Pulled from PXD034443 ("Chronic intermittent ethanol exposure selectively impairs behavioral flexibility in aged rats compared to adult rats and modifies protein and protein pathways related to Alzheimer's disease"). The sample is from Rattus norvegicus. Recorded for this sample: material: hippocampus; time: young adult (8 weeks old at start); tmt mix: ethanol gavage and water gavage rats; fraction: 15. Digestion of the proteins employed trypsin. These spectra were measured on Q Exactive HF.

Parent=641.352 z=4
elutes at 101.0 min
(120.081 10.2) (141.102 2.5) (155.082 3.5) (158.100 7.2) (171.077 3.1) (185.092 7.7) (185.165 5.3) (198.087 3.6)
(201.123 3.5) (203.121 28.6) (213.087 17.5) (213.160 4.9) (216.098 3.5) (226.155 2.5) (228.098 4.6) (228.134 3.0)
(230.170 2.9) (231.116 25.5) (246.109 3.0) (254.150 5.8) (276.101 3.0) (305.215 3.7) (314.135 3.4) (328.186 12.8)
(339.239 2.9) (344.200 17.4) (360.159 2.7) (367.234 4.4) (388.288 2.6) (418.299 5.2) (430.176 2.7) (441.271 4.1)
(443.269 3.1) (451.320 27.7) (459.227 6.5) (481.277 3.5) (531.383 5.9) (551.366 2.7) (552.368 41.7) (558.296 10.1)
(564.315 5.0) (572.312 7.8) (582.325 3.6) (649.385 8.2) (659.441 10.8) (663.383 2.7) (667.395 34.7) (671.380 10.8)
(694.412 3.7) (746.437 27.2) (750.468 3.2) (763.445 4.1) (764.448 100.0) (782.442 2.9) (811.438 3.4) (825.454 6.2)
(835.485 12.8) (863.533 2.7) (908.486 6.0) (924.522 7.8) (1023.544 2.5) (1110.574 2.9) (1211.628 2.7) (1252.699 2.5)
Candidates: {"MVLVDLPGVINTVTSGMAPDTK(tmtpro)": "99%"}
Modifications: a TMTpro tag on K22 | Formula: C106[13C]7H193N25[15N]2O35S2 | Bonds covered: 16 of 21 | Protein: Dynamin-like GTPase OPA1, mitochondrial (Opa1, Q2TA68) | Location: 394-415 | Residues whose order the peaks leave open: M1-V2, P7-G8, I10-T12, G16-M17
Peak identities: 764.448 is y4; 552.368 is y2; 667.395 is y3; 203.121 is a2; 451.320 is y1; 746.437 is y4-H2O; 231.116 is b2; 213.087 is int(PD); 344.200 is b3; 835.485 is y5; 328.186 is int(LVD); 671.380 is b6; 558.296 is b5; 649.385 is y3-H2O; 924.522 is b9; 185.092 is int(PD-CO); 825.454 is b8; 254.150 is int(PGV); 185.165 is int(VL-CO); 213.160 is int(VL); 228.098 is int(TSG-H2O); 367.234 is int(LPGV); 441.271 is int(LVDL); 305.215 is cleaved tag; 198.087 is int(NT-H2O); 582.325 is int(PGVINT); 481.277 is int(PGVIN); 216.098 is int(NT); 155.082 is int(PG); 201.123 is int(TV); 314.135 is int(PDT); 443.269 is b4; 228.134 is int(IN); 246.109 is int(TSG); 276.101 is int(SGM); 1110.574 is y8; 1211.628 is y9; 1023.544 is y7; 1252.699 is b12